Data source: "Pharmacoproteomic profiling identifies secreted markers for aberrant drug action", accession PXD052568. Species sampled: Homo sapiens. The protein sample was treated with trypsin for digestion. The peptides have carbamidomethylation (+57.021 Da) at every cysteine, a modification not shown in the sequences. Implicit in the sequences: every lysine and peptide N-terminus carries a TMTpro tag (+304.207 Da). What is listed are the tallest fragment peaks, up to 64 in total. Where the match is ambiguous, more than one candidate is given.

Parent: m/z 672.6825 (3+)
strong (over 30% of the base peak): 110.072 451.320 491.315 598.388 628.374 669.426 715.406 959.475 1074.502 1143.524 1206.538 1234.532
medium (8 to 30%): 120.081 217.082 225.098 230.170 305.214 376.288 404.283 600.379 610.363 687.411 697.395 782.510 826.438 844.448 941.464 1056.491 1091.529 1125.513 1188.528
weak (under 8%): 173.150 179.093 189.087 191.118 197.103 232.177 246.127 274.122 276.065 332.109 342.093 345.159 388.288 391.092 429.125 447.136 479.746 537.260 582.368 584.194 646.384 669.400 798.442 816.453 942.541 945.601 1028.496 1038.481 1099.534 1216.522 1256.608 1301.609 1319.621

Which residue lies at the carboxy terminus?
Lysine (K)

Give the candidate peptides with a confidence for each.
VSHSEDDCLAFK
Assignment confidence: near certain

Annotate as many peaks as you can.
b7+ 1074.502; y1+ 451.320; y2+ 598.388; b3+ 628.374; immonium H 110.072; y3+ 669.426; b2+ 491.315; b6+ 959.475; b4+ 715.406; a8+ 1206.538; b8+ 1234.532; b1+ 404.283; b7-H2O+ 1056.491; a3+ 600.379; b5+ 844.448; b4-H2O+ 697.395; b5-H2O+ 826.438; b3-H2O+ 610.363; intact tag 305.214; a4+ 687.411; b6-H2O+ 941.464; int. SH 225.098; int. SE 217.082; immonium F 120.081; y4+ 782.510; a1+ 376.288; int. CL-CO 246.127; b8-H2O+ 1216.522; a5+ 816.453; int. SED 332.109; int. SEDD 447.136; int. SE-CO 189.087; int. DC 276.065; int. DDC 391.092; int. CL 274.122; int. SH-CO 197.103; y5+ 942.541; int. CLA 345.159